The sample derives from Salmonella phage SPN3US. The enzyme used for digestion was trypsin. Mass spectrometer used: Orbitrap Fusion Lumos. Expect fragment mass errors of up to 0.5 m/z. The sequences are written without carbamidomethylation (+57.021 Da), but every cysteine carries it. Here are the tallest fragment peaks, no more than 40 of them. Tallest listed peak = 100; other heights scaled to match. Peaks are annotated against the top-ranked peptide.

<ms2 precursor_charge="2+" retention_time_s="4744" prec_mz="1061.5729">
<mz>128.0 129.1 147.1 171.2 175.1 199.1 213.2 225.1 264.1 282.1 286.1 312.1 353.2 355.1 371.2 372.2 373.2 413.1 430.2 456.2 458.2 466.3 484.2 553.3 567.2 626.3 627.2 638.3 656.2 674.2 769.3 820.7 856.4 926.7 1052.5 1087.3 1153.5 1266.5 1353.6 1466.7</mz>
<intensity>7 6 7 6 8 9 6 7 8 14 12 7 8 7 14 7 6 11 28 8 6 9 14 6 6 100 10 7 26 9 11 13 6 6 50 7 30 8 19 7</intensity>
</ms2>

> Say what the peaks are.
171.2: b2
175.1: y1
286.1: b3
355.1: a4
413.1: y4-NH3
430.2: y4
456.2: a5
466.3: b5-H2O
484.2: b5
567.2: b6-H2O
626.3: y6
627.2: y6 isotope
638.3: b7-H2O
656.2: b7
769.3: b8
856.4: b9
1153.5: y11
1266.5: y12
1353.6: y13
1466.7: y14

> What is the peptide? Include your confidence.
LGDPTTALSITPITDPVPGTR
Est. probability: 99%

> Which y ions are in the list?
y1, y4, y6, y11, y12, y13 and y14.